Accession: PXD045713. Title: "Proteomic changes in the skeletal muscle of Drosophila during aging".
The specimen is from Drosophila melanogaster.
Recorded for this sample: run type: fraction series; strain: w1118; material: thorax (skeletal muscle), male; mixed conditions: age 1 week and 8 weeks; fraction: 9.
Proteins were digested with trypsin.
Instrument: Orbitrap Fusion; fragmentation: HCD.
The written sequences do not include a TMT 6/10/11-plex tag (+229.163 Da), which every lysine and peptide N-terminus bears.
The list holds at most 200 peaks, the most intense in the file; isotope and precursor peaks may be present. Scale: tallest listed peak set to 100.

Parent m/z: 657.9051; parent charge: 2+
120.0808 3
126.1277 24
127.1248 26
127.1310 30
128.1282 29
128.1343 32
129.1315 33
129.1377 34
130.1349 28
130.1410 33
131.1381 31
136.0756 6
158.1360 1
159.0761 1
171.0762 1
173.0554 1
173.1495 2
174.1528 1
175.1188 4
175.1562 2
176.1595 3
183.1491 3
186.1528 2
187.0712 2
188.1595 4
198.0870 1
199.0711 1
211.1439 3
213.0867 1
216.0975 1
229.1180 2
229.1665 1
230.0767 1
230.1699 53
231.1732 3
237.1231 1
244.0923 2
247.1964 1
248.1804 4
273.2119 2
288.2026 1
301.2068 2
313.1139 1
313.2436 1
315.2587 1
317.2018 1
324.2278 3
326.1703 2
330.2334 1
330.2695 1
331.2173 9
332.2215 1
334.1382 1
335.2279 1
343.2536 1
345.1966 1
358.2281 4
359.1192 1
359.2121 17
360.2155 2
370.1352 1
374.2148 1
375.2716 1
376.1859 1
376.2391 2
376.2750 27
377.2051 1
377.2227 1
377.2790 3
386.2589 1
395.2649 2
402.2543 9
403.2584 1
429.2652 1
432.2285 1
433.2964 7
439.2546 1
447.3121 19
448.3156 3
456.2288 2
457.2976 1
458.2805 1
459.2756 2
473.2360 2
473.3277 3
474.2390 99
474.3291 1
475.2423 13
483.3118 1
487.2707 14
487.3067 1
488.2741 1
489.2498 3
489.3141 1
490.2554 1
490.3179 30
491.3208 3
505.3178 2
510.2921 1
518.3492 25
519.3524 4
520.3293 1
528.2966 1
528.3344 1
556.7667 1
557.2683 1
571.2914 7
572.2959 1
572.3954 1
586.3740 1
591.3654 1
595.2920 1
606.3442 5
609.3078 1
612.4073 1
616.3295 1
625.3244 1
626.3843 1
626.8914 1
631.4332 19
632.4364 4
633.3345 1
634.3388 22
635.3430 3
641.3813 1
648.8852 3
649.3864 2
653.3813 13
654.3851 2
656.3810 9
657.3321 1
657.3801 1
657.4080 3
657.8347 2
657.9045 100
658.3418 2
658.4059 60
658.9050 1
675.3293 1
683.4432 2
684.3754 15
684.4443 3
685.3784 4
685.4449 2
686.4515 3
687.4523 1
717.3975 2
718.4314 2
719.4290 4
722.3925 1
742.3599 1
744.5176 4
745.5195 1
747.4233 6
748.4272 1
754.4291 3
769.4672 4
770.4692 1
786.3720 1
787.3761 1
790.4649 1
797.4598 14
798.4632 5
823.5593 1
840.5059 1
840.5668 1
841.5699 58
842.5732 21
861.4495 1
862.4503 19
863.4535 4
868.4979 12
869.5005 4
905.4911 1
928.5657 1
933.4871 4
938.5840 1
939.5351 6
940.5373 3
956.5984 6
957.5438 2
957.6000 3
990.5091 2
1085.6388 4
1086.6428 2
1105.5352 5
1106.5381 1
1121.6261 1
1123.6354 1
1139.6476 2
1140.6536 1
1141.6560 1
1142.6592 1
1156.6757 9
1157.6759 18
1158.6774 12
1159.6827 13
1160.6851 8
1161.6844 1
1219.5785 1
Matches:
1) EDPILAAK, probability 99%
Modified residues: only the fixed ones
Theoretical neutral mass: 1313.7960 Da
Precursor mass error: -0.3 ppm
Share of listed intensity explained: 71%
Protein match: acid phosphatase (Acph-1, Q8I0P9)
Residues: 181-188
Organism: Drosophila melanogaster
Measured neutral mass: 1313.796 Da
Residues whose order the peaks leave open: none
Peak annotations: 126.1277: tag reporter, 127.1248: tag reporter, 127.1310: tag reporter, 128.1282: tag reporter, 128.1343: tag reporter, 129.1315: tag reporter, 129.1377: tag reporter, 130.1349: tag reporter, 130.1410: tag reporter, 131.1381: tag reporter, 183.1491: int(PI-CO), 211.1439: int(PI), 213.0867: int(DP), 230.1699: whole tag, 231.1732: whole tag isotope, 324.2278: int(PIL), 326.1703: int(DPI), 331.2173: a1, 332.2215: a1 isotope, 359.2121: b1, 360.2155: b1 isotope, 376.2750: y1, 377.2790: y1 isotope, 395.2649: int(PILA), 439.2546: int(DPIL), 447.3121: y2, 448.3156: y2 isotope, 456.2288: b2-H2O, 474.2390: b2, 475.2423: b2 isotope, 518.3492: y3, 519.3524: y3 isotope, 571.2914: b3, 572.2959: b3 isotope, 631.4332: y4, 632.4364: y4 isotope, 656.3810: a4, 657.3801: a4 isotope, 657.9045: p^2, 658.4059: p^2 isotope, 658.9050: p^2 2nd isotope, 684.3754: b4, 685.3784: b4 isotope, 744.5176: y5, 745.5195: y5 isotope, 769.4672: a5, 770.4692: a5 isotope, 797.4598: b5, 798.4632: b5 isotope, 840.5059: a6, 841.5699: y6, 842.5732: y6 isotope, 868.4979: b6, 869.5005: b6 isotope, 938.5840: y7-H2O, 939.5351: b7, 940.5373: b7 isotope, 956.5984: y7, 957.6000: y7 isotope
Probably mixed in: AGEFIDAGDNTYGGK/3 at m/z 658.34, with 358.2281: b2, 433.2964: y2, 487.2707: b3, 490.3179: y3, 634.3388: b4, 653.3813: y4, 747.4233: b5, 754.4291: y5, 862.4503: b6, 933.4871: b7, 990.5091: b8, 1105.5352: b9, 1219.5785: b10